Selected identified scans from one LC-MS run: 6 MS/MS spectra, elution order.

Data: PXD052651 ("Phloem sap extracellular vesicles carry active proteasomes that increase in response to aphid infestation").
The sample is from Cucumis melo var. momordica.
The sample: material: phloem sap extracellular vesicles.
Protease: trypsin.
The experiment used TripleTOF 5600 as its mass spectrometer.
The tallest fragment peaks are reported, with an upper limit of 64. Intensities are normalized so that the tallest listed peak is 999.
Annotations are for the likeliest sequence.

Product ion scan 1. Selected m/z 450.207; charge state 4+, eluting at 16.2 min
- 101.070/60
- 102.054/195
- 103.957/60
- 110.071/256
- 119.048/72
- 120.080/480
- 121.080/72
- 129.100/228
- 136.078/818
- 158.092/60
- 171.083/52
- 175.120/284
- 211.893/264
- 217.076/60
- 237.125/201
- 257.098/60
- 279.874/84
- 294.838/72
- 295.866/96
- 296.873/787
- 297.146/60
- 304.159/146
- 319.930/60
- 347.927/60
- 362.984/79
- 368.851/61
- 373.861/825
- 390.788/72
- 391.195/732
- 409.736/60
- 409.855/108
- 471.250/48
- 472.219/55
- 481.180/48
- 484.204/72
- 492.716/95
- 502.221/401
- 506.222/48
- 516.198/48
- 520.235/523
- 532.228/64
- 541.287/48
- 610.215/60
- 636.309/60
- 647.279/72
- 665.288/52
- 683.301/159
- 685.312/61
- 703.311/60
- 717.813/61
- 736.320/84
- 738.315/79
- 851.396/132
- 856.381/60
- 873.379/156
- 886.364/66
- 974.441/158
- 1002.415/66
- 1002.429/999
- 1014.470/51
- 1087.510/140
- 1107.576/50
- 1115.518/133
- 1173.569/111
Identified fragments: 175.120 is y(1), 304.159 is y(2), 391.195 is y(3), 520.235 is y(4), 683.301 is y(5), 703.311 is y(12)++, 736.320 is b(7), 873.379 is b(8), 1002.429 is b(9), 1115.518 is b(10), 158.092 is y(1)-NH3, 502.221 is y(4)-H2O, 665.288 is y(5)-H2O, 492.716 is b(9)-H2O++, 237.125 is a(2), 974.441 is a(9), 102.054 is imm. E, 110.071 is imm. H, 136.078 is imm. Y
Call: TYKGGNDHEIYESER
Conf.: almost certain
Modifications: none
Backbone bonds with an ion: 9 of 14
Protein: Phosphomannomutase (E6C27_scaffold17G001050, A0A5A7VCS0)
Residues whose order the peaks leave open: T1-K3, G4-D7

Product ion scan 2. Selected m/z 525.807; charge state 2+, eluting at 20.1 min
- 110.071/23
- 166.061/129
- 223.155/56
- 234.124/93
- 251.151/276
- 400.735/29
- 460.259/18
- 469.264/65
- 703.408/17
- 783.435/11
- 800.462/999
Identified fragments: 703.408 is y(6), 800.462 is y(7), 400.735 is y(7)++, 469.264 is y(8)++, 251.151 is b(2), 783.435 is y(7)-NH3, 460.259 is y(8)-H2O++, 223.155 is a(2), 110.071 is imm. H
Call: IHPNVLTTR
Conf.: highly likely
Modifications: none
Backbone bonds with an ion: 3 of 8
Protein: Agglutinin domain-containing protein (E5676_scaffold266G001170, A0A5A7TF97)
Residues whose order the peaks leave open: N4-R9

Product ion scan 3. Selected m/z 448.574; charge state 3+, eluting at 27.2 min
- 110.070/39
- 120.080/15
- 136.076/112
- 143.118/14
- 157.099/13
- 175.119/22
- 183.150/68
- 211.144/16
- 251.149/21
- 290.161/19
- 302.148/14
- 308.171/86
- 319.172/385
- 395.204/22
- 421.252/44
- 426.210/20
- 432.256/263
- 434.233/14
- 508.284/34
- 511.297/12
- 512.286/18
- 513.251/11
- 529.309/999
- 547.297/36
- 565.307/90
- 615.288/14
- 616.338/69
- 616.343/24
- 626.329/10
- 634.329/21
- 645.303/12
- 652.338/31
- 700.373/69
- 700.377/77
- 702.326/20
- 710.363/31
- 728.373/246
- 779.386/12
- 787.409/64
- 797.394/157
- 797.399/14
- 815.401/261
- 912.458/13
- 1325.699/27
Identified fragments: 175.119 is y(1), 319.172 is y(3), 432.256 is y(4), 529.309 is y(5), 616.343 is y(6), 308.171 is b(3), 421.252 is b(4), 508.284 is b(5), 565.307 is b(6), 728.373 is b(7), 815.401 is b(8), 912.458 is b(9), 302.148 is y(3)-NH3, 511.297 is y(5)-H2O, 512.286 is y(5)-NH3, 290.161 is b(3)-H2O, 547.297 is b(6)-H2O, 710.363 is b(7)-H2O, 797.394 is b(8)-H2O, 143.118 is a(2), 700.377 is a(7), 787.409 is a(8), 183.150 is PL-CO internal, 211.144 is PL internal, 251.149 is IH internal, 395.204 is HLSG internal, 110.070 is imm. H, 136.076 is imm. Y
Call: GIHLSGYSPLGSR
Conf.: almost certain
Modifications: none
Backbone bonds with an ion: 9 of 12
Residues whose order the peaks leave open: G1-H3, G11-S12

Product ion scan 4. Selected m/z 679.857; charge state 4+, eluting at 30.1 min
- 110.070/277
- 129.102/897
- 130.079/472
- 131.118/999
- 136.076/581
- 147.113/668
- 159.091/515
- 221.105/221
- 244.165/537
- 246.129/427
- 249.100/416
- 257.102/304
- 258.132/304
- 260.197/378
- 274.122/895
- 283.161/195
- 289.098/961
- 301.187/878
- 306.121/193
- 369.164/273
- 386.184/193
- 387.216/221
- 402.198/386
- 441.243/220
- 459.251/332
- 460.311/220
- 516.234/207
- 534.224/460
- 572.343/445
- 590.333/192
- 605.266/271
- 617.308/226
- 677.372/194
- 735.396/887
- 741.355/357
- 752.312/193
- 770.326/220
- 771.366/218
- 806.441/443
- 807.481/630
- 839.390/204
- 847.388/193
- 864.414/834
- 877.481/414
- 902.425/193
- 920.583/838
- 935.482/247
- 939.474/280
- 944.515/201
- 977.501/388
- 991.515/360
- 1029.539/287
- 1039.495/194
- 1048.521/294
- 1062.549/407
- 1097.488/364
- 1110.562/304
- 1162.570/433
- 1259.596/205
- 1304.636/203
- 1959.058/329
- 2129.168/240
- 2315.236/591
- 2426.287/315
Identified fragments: 147.113 is y(1), 260.197 is y(2), 460.311 is y(4), 920.583 is y(8), 944.515 is y(16)++, 1959.058 is y(17), 2129.168 is y(19), 2315.236 is y(20), 274.122 is b(2), 129.102 is y(1)-H2O, 2426.287 is y(21)-NH3, 246.129 is a(2), 386.184 is QWA internal, 110.070 is imm. H, 159.091 is imm. W
Call: LC[Carbamidomethyl]QWAVAEHNKQGHHLTFVSLLK
Conf.: highly likely
Modifications: carbamidomethylation on C2
Backbone bonds with an ion: 9 of 22
Protein: Cysteine proteinase inhibitor 5-like (E6C27_scaffold529G00310, A0A5A7TBL3)
Residues whose order the peaks leave open: L1-C2, A5-V6, E8-H15, L16-V19, S20-L21

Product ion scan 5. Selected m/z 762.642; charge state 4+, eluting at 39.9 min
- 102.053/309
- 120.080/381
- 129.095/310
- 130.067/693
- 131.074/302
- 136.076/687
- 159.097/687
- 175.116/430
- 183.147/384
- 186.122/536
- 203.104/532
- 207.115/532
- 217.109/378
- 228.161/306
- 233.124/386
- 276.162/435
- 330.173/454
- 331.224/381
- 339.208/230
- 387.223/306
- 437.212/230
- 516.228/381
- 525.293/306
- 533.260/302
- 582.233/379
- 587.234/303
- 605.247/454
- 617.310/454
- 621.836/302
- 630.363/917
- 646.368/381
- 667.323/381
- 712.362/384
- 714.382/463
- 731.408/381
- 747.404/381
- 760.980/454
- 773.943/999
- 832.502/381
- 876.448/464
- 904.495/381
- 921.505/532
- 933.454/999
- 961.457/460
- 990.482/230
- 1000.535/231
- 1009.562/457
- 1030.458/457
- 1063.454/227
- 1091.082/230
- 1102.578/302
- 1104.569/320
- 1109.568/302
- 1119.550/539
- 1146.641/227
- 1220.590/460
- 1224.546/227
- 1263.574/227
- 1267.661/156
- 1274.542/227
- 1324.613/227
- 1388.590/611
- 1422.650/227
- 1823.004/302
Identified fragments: 175.116 is y(1), 331.224 is y(2), 525.293 is y(9)++, 630.363 is y(11)++, 773.943 is y(14)++, 1009.562 is y(18)++, 1091.082 is y(19)++, 1030.458 is b(8), 1274.542 is b(10), 1388.590 is b(11), 904.495 is y(8)-NH3, 1267.661 is y(22)-H2O++, 207.115 is a(2), 120.080 is imm. F, 136.076 is imm. Y
Call: AYFNSFHYPFNISTVPLQPAPLPDRR
Conf.: highly likely
Modifications: none
Backbone bonds with an ion: 9 of 25
Protein: mannosyl-glycoprotein endo-beta-N-acetylglucosaminidase (E5676_scaffold529G00270, A0A5A7SX49)
Residues whose order the peaks leave open: A1-H7, P9-F10, S13-V15, P16-L17, Q18-D24

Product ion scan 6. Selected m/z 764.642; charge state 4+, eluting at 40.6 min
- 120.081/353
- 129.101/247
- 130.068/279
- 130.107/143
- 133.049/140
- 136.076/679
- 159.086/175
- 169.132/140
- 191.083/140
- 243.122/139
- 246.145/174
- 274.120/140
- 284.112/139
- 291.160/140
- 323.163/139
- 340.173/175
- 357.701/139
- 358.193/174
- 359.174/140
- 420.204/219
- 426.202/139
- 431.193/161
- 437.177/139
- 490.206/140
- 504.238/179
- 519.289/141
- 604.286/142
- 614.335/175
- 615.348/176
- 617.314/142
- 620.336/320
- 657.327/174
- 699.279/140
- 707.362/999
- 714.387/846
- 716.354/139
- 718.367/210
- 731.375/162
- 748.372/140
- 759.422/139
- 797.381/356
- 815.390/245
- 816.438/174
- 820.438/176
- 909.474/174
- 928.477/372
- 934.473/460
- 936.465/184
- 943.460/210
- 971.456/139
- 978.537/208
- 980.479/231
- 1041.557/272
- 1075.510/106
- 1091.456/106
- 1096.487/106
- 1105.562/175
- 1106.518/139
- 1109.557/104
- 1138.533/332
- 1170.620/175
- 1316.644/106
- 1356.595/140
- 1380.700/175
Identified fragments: 420.204 is y(4), 620.336 is y(6), 707.362 is y(7), 820.438 is y(8), 980.479 is y(9), 1138.533 is y(11), 943.460 is y(17)++, 657.327 is b(6), 815.390 is b(8), 928.477 is b(9), 1041.557 is b(10), 1170.620 is b(11), 129.101 is y(1)-H2O, 934.473 is y(17)-H2O++, 797.381 is b(8)-H2O, 1109.557 is b(20)-H2O++, 120.081 is imm. F
Call: AKLDDNASLLEFTEKLESAC[Carbamidomethyl]ISTVESGK
Conf.: highly likely
Modifications: carbamidomethylation on C20
Backbone bonds with an ion: 11 of 27
Protein: Isocitrate dehydrogenase [NADP] (E5676_scaffold871G00180, A0A5A7VEU1)
Residues whose order the peaks leave open: A1-N6, A7-S8, F12-E17, S18-A19, T23-V24, E25-K28